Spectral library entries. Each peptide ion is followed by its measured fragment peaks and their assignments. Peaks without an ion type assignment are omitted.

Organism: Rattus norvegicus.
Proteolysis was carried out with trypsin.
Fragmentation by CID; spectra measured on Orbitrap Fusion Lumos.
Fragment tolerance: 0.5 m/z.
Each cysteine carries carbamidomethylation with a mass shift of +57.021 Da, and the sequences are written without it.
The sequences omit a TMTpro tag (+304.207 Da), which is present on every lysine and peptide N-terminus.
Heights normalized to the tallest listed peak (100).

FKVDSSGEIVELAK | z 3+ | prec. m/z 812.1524
Masse 451.38, Int. 47 = y1
Masse 492.49, Int. 8 = b3^2+
Masse 522.42, Int. 36 = y2
Masse 523.32, Int. 14 = y2 13C
Masse 550.02, Int. 65 = b4^2+
Masse 635.51, Int. 25 = y3
Masse 636.57, Int. 12 = y3 13C
Masse 717.46, Int. 14 = y11-H2O^2+
Masse 730.15, Int. 56 = b8^2+
Masse 764.49, Int. 32 = y4
Masse 765.50, Int. 14 = y4 13C
Masse 786.79, Int. 78 = b9^2+
Masse 836.09, Int. 64 = b10^2+
Masse 863.57, Int. 22 = y5
Masse 900.80, Int. 100 = b11^2+
Masse 957.49, Int. 71 = b12^2+
Masse 976.80, Int. 10 = y6
Masse 992.90, Int. 40 = b13^2+
Masse 1336.87, Int. 11 = y10
Assignment confidence: 99%

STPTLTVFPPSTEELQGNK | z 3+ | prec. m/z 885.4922
Masse 451.38, Int. 22 = y1
Masse 576.62, Int. 15 = b8^2+
Masse 604.36, Int. 8 = y3-H2O
Masse 622.41, Int. 20 = y3
Masse 623.36, Int. 7 = y3 13C
Masse 717.23, Int. 8 = b11^2+
Masse 732.57, Int. 7 = y4-H2O
Masse 733.52, Int. 8 = y4-NH3
Masse 750.46, Int. 8 = y4
Masse 752.72, Int. 100 = y11^2+
Masse 804.50, Int. 8 = b5
Masse 826.20, Int. 30 = y12^2+
Masse 953.46, Int. 9 = b15^2+
Masse 1004.61, Int. 24 = b7
Masse 1005.66, Int. 15 = b7 13C
Masse 1151.72, Int. 59 = b8
Masse 1152.68, Int. 48 = b8 13C
Masse 1503.82, Int. 14 = y11
Masse 1504.88, Int. 15 = y11 13C
Assignment confidence: 99%